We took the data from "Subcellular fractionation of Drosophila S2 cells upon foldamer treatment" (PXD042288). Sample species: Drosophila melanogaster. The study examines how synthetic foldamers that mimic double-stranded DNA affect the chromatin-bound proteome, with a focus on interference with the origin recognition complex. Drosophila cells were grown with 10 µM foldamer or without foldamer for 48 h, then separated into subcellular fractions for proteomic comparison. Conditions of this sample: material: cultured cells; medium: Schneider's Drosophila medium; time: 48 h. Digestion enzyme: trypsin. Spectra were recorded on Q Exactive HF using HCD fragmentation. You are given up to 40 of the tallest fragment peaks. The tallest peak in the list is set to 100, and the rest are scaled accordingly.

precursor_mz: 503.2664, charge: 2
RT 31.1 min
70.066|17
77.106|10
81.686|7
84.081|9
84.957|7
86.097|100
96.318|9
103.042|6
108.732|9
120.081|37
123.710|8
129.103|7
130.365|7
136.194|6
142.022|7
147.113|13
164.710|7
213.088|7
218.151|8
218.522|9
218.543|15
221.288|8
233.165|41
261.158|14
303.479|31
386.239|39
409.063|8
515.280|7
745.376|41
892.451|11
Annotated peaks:
147.11 y1
218.15 y2
386.24 y4
515.28 y5
745.38 y7
892.45 y8
261.16 b2
129.10 y1-H2O
233.17 a2
70.07 imm. P
84.08 imm. K-NH3
86.10 imm. L/I
120.08 imm. F
Putative IDs:
- IFTEEPAAK (prob. 0.99)
Elemental formula: C46H72N10O15 | Monoisotopic mass: 1004.5179 Da | Intensity explained: 68% | Cleavages seen: 6 of 8 | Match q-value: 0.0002